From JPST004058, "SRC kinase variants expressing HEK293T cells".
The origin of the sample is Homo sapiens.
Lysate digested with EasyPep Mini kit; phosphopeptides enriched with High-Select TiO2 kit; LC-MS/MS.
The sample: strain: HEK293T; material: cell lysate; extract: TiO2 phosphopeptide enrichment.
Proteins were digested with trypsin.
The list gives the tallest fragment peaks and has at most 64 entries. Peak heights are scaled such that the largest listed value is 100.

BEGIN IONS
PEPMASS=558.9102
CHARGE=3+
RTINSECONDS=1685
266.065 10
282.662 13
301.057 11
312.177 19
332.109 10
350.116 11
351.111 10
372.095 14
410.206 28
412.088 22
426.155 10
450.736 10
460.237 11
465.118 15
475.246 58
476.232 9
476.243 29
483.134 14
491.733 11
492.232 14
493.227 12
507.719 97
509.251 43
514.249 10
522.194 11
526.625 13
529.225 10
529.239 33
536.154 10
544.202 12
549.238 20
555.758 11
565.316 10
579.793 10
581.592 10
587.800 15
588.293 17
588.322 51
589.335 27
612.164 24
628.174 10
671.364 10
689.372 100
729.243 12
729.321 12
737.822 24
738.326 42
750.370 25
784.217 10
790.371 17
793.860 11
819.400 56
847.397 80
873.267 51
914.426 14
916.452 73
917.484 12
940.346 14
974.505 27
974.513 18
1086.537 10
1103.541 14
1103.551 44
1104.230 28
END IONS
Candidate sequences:
1. AEGY[+79.9663]AEGDLTLYHR, 0.99
Chemical formula: C70H104N19O27P
Monoisotopic mass: 1673.7087 Da
Precursor mass error: +0.1 ppm
Protein match: pre-rRNA 2'-O-ribose RNA methyltransferase FTSJ3 (FTSJ3, Q8IY81)
Residues: 238-251
Protein's organism: Homo sapiens
Ions assigned: y(5) 689.372, y(3) 475.246, b(8) 873.267, y(4) 588.322, y(9) 1103.551, y(12)++ M+1 738.326, y(8) 974.505, y(12)++ 737.822, y(2) 312.177, y(10)++ 587.800, internal GY[+79.9663]A 372.095, b(4)-H2O 483.134, y(7) 917.484, y(5)-H2O 671.364, y(7)-NH3++ 450.736